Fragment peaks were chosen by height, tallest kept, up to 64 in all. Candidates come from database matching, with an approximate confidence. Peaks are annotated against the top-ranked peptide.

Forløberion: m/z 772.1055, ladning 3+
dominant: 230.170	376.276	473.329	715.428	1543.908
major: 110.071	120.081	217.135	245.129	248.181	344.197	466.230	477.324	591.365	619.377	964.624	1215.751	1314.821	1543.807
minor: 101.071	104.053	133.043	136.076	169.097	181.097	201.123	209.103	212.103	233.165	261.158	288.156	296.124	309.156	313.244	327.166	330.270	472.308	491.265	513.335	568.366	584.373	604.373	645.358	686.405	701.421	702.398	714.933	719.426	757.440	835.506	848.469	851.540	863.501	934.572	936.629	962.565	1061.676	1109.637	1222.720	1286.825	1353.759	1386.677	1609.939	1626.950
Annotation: [(101.071, "Imm-Q"), (104.053, "Imm-M"), (120.081, "Imm-F"), (230.170, "intact tag"), (344.197, "internal-PFV"), (376.276, "y1"), (477.324, "y2"), (491.265, "internal-PFVF"), (591.365, "y3"), (619.377, "b3"), (701.421, "y4-H2O"), (702.398, "y4-NH3"), (719.426, "y4"), (835.506, "a5"), (848.469, "y5"), (863.501, "b5"), (934.572, "a6"), (962.565, "b6"), (1109.637, "b7"), (1222.720, "b8"), (1353.759, "b9")]
Hits:
1. FNK[+229.1629]PFVFLMIEQNTK[+229.1629] (confidence 0.99)
Modifications: a TMT 6/10/11-plex tag on K3 and a TMT 6/10/11-plex tag on K15 | Molecular formula: C104[13C]8H174N22[15N]2O26S | Calculated monoisotopic mass: 2313.2961 Da | Error: -0.6 ppm | Matched intensity: 37% | Cleavages seen: 11 of 14 | From protein: Alpha-1-antitrypsin (SERPINA1, P01009) | Residues: 390-404 | Organism: Homo sapiens | Observed mass: 2313.295 Da | Residues the ladder does not order: F1-K3, P4-F5

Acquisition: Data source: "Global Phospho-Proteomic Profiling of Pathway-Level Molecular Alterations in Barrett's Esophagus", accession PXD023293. In terms of species, the sample is from Homo sapiens. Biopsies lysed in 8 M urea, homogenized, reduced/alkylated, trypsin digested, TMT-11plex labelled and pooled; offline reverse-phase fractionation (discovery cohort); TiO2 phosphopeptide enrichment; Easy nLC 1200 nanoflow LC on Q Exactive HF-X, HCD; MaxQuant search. Conditions of this sample: material: esophageal biopsy; multiplexed: Barrett's esophagus, paired adjacent normal and non-Barrett's control biopsies. The digesting enzyme was trypsin. Instrument for these spectra: Q Exactive HF-X. Note that fragments of known charge are reported as if singly charged.